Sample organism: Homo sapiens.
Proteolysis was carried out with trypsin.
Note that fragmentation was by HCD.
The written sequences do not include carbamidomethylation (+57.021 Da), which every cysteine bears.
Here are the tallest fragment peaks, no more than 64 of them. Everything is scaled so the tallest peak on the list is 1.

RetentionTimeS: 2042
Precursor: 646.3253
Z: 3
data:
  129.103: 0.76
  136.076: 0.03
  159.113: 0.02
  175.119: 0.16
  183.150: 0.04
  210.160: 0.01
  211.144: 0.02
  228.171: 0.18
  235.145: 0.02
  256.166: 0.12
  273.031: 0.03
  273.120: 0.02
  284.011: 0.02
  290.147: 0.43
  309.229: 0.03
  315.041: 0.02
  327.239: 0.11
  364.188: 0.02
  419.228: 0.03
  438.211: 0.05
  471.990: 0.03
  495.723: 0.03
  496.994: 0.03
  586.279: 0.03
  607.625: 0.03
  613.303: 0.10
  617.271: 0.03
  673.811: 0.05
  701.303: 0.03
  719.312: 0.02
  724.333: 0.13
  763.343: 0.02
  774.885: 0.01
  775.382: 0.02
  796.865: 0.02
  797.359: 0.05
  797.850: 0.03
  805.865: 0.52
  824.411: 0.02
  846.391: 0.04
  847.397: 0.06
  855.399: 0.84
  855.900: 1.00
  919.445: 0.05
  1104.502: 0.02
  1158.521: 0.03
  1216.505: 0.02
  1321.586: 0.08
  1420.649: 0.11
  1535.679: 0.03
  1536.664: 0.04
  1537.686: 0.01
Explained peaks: 175.12 [y(1)+ +R], 290.15 [y(2)+ +D], 719.31 [y(5)+ +QWD], 438.21 [y(6)++ +R], 495.72 [y(7)++ +D], 617.27 [y(9)++ +NE], 673.81 [y(10)++ +L], 724.33 [y(11)++ +T], 805.87 [y(12)++ +Y], 855.40 [y(13)++ +V], 919.45 [y(14)++ +K], 613.30 [y(14)+++], 228.17 [b(2)+ +VK], 327.24 [b(3)+ +V], 824.41 [b(13)++], 273.12 [y(2)-NH3+], 701.30 [y(5)-H2O+], 1216.51 [y(9)-NH3+], 796.87 [y(12)-H2O++], 797.36 [y(12)-NH3++], 846.39 [y(13)-H2O++], 210.16 [b(2)-H2O+], 211.14 [b(2)-NH3+], 309.23 [b(3)-H2O+], 364.19 [internal-VYT], 136.08 [imm(Y)], 855.90 [y(13)++ iso1]
Candidate sequences:
- VKVYTLNEDRQWDDR [firm, 99%]
Mods: none
Monoisotopic mass: 1935.9439 Da
Bond coverage: 11 of 14
Precursor neutral mass: 1935.954 Da